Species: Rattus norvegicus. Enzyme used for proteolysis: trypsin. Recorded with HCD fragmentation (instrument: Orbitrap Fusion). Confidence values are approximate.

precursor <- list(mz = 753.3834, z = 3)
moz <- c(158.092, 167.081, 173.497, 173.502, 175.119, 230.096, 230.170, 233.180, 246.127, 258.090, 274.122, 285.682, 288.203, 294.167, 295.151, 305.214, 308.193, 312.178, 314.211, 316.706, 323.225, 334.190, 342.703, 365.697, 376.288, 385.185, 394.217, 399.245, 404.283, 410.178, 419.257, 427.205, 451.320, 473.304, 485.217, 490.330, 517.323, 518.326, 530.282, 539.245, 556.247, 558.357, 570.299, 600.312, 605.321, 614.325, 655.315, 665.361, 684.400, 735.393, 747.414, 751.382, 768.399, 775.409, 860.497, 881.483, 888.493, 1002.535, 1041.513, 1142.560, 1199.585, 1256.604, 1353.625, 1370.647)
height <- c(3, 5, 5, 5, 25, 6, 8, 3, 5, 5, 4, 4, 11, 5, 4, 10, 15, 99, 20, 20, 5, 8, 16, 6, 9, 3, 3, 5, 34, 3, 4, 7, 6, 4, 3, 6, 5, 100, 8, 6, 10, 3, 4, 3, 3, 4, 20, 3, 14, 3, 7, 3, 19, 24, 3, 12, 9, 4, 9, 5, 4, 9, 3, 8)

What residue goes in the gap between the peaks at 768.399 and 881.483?
Peak-to-peak difference 113.084; matches leucine or isoleucine (L/I), residue mass 113.084.

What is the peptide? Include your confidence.
(tmtpro)-VNPC(cam)LNGGTC(cam)LLVEDHR (prob. 99%)

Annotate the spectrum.
158.09 (y1-NH3); 175.12 (y1); 230.10 (internal PC(cam)-CO); 246.13 (internal C(cam)L-CO); 258.09 (internal PC(cam)); 274.12 (internal C(cam)L); 294.17 (y2-H2O); 295.15 (y2-NH3); 305.21 (tag ion); 312.18 (y2); 376.29 (a1); 404.28 (b1); 410.18 (y3-NH3); 427.21 (y3); 485.22 (internal NPC(cam)L); 490.33 (a2); 518.33 (b2); 556.25 (y4); 655.32 (y5); 747.41 (a4); 768.40 (y6); 775.41 (b4); 860.50 (a5); 881.48 (y7); 888.49 (b5); 1002.54 (b6); 1041.51 (y8); 1142.56 (y9); 1199.59 (y10); 1256.60 (y11); 1353.63 (y12-NH3); 1370.65 (y12)

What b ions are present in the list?
b1, b2, b4, b5 and b6.

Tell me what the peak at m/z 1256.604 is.
Assignment for m/z 1256.604: y11, i.e. the last 11 residues (GGTCLLVEDHR), charge 1+.